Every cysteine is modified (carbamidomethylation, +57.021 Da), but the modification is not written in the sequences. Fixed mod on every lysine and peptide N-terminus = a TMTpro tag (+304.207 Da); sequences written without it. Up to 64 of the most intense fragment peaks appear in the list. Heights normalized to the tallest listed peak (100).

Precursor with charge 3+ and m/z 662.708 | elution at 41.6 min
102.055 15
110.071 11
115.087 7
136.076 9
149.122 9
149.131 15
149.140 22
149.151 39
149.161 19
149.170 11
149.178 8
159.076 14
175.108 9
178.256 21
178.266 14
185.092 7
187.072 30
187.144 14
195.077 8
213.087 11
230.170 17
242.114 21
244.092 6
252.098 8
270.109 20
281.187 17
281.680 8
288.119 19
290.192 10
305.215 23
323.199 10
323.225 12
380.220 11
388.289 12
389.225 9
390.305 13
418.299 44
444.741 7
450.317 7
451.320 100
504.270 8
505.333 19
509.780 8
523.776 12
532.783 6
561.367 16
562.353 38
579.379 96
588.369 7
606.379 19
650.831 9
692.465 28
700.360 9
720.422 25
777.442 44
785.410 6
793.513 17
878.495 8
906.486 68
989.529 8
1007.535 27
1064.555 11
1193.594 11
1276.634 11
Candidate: ISTGGGETGETLQK
How sure: 0.99
Molecular formula: C72[13C]14H146N18[15N]4O30
Cleavages seen: 12 of 13
Species: Mus musculus
Precursor neutral mass: 1985.102 Da
Residues the ladder does not order: none
Explained peaks:
451.320 y1
579.379 y2
290.192 y2++
692.465 y3
793.513 y4
418.299 b1
505.333 b2
606.379 b3
720.422 b5
777.442 b6
906.486 b7
1007.535 b8
1064.555 b9
1193.594 b10
561.367 y2-H2O
562.353 y2-NH3
281.680 y2-NH3++
588.369 b3-H2O
989.529 b8-H2O
1276.634 b11-H2O
390.305 a1
878.495 a7
159.076 internal TG
187.072 internal GE
244.092 internal GGE
270.109 internal GET-H2O
288.119 internal GET
102.055 imm. E
305.215 cleaved tag

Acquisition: This one is from Mus musculus. Conditions of this sample: material: heart. Proteins were subjected to digestion with trypsin. The spectra come from Orbitrap Fusion Lumos, and fragmentation was by HCD.